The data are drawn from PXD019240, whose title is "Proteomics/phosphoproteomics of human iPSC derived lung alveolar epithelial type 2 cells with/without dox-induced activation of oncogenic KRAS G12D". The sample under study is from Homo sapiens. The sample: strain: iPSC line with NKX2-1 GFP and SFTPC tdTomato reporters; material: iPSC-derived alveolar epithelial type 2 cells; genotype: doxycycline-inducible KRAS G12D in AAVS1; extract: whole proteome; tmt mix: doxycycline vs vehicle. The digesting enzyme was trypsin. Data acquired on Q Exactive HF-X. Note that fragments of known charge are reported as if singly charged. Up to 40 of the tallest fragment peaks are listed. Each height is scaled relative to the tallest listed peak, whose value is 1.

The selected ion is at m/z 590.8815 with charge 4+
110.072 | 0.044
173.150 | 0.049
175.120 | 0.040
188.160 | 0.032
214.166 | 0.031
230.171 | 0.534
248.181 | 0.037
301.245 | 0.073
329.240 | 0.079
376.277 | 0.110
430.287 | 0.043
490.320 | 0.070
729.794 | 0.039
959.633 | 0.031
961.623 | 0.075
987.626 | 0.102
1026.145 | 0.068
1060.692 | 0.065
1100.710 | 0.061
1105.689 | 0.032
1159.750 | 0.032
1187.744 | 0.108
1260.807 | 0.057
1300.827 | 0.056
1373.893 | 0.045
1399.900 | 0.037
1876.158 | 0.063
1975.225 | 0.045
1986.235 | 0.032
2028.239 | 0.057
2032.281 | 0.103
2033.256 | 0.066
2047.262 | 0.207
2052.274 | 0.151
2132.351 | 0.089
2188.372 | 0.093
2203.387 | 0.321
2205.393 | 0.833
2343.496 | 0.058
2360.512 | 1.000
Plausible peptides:
1. (+229.16)-VTAK(+229.16)ELSLVNK(+229.16)NK(+229.16): very strong
Molecular formula: C95[13C]16H194N22[15N]4O28 | Precursor error: -0.2 ppm | Matched intensity: 53% | Cleavages seen: 9 of 12
Fragment matches: 230.171: tag ion, 301.245: a1+, 329.240: b1+, 376.277: y1+, 430.287: b2+, 490.320: y2+, 959.633: a5+, 961.623: y4+, 987.626: b5+, 1060.692: y5+, 1100.710: b6+, 1159.750: a7+, 1187.744: b7+, 1260.807: y7+, 1300.827: b8+, 1373.893: y8+, 1399.900: b9+, 2032.281: y12+, 2360.512: precursor+